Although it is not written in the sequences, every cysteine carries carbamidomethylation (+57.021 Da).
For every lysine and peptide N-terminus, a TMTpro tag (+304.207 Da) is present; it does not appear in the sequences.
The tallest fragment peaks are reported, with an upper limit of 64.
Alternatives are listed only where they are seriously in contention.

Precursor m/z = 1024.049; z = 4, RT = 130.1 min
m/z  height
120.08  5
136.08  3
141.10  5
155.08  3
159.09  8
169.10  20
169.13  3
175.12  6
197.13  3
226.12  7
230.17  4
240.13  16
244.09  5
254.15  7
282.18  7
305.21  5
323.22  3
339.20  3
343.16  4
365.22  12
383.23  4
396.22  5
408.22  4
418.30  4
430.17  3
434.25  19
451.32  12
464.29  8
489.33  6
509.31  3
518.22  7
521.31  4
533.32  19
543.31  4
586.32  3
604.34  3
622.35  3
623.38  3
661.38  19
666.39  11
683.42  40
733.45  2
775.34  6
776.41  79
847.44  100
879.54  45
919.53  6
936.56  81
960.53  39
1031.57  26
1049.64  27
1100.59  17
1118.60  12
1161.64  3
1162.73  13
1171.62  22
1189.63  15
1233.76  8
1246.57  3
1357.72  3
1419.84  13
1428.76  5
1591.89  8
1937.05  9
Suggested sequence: EVQDALASAPAAPALTVSCPTFGDWALLGPVPGLQLR (prob. 99%)
Chemical formula: C179[13C]7H295N45[15N]2O54S | Matched intensity: 91% | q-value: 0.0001 | From protein: Microtubule-associated protein 1S (Map1s, Q8C052) | Species: Mus musculus | Order not fixed by the main ion series: P10-A11, P13-C19, P20-F22, G23-D24, P30-V31, P32-L36
Peak assignments: 175.12 y1, 683.42 y6, 879.54 y8, 936.56 y9, 1049.64 y10, 1162.73 y11, 1233.76 y12, 1419.84 y13, 1591.89 y15, 1937.05 y18, 434.25 b1, 533.32 b2, 661.38 b3, 776.41 b4, 847.44 b5, 960.53 b6, 1031.57 b7, 1118.60 b8, 1189.63 b9, 1357.72 b11, 1428.76 b12, 666.39 y6-NH3, 919.53 y9-NH3, 1100.59 b8-H2O, 1171.62 b9-H2O, 1161.64 a9, 141.10 int(AP-CO), 155.08 int(GP), 169.10 int(AP), 169.13 int(PV-CO), 197.13 int(PV), 240.13 int(APA), 244.09 int(QD), 254.15 int(GPV), 282.18 int(PAL), 343.16 int(VQD), 383.23 int(PALT), 396.22 int(PGLQ), 408.22 int(PAAPA), 430.17 int(GDWA), 464.29 int(PVPGL), 509.31 int(PGLQL), 518.22 int(PTFGD), 521.31 int(PAAPAL), 120.08 imm. F, 159.09 imm. W, 305.21 cleaved tag

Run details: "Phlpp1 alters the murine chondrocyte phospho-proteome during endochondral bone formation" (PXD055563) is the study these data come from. The sample originates from Mus musculus. Peptides were generated by digestion with trypsin. The spectra were recorded on Orbitrap Fusion Lumos.